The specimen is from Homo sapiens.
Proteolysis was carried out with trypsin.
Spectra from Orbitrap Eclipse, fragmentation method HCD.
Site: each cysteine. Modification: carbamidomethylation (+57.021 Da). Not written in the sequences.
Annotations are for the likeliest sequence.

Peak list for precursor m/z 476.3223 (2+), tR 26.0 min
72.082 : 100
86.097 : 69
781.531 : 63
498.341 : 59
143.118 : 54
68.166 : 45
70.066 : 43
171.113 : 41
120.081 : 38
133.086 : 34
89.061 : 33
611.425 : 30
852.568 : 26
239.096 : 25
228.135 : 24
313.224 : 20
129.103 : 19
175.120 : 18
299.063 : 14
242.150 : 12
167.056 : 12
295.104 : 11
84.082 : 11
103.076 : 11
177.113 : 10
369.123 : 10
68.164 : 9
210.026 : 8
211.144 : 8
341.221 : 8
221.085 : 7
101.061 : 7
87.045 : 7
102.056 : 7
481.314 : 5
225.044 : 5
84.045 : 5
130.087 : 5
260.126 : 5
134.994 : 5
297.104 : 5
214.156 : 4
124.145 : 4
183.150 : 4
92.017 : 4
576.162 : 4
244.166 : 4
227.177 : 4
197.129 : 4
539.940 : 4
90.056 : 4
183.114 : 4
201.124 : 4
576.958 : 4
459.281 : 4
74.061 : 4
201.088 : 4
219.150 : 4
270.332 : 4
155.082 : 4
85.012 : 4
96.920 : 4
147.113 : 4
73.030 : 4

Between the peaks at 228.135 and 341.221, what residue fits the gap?
It works out to 113.086, which fits leucine or isoleucine (L/I) (residue mass 113.084).

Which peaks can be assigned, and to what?
70.066 = Imm-P, 72.082 = Imm-V, 86.097 = Imm-L/I, 143.118 = a2+, 171.113 = b2+, 175.120 = y1+, 183.150 = LP-CO internal, 211.144 = LP internal, 227.177 = LL internal, 228.135 = b3+, 242.150 = AGL internal, 313.224 = a4+, 341.221 = b4+, 481.314 = y4-NH3+, 498.341 = y4+, 611.425 = y5+, 781.531 = y7+, 852.568 = y8+

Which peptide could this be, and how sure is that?
#1 VAGLLPLLR	0.99

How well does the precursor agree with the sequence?
Calculated m/z 476.3211 implies an error of +2.5 ppm.

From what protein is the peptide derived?
Stabilin-1 (STAB1, Q9NY15), residues 1746 to 1754.